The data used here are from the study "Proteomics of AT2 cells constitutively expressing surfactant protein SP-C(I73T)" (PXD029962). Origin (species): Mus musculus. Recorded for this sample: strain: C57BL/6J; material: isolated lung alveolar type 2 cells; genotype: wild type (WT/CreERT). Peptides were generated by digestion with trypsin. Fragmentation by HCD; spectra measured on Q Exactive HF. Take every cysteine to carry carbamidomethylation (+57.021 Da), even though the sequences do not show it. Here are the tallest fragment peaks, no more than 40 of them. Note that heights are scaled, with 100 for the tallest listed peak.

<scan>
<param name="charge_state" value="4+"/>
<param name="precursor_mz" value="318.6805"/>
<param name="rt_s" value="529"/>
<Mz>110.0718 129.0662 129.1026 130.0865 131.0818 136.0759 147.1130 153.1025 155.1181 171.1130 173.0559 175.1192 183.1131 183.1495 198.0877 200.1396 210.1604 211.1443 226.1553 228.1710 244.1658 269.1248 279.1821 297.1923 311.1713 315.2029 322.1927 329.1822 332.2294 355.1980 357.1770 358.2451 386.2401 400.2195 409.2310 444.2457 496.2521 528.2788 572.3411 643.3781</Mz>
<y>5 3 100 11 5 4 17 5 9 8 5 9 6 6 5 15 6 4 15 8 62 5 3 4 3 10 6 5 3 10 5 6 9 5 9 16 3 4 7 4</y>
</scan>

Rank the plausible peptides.
  KVSADGAAKAEPK [high, 99%]

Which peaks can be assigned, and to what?
y1-H2O = 129.1026, y2 = 244.1658, y1 = 147.1130, y4 = 444.2457, int(AK) = 200.1396, y2-H2O = 226.1553, y1-NH3 = 130.0865, b3 = 315.2029, y3-H2O = 355.1980, b4 = 386.2401, b2 = 228.1710, y5 = 572.3411, a4 = 358.2451, b2-H2O = 210.1604, y6++ = 322.1927, int(KAE) = 329.1822, int(AKAE) = 400.2195, int(DG) = 173.0559, b3-H2O = 297.1923, y6 = 643.3781, b2-NH3 = 211.1443, int(GA) = 129.0662, int(KAE-H2O) = 311.1713

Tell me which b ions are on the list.
b2, b3 and b4.

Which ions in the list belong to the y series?
y1, y2, y4, y5 and y6.

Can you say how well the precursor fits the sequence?
We calculate m/z 318.6793, so the error is +3.7 ppm.

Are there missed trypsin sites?
2 missed: after K1 and K9.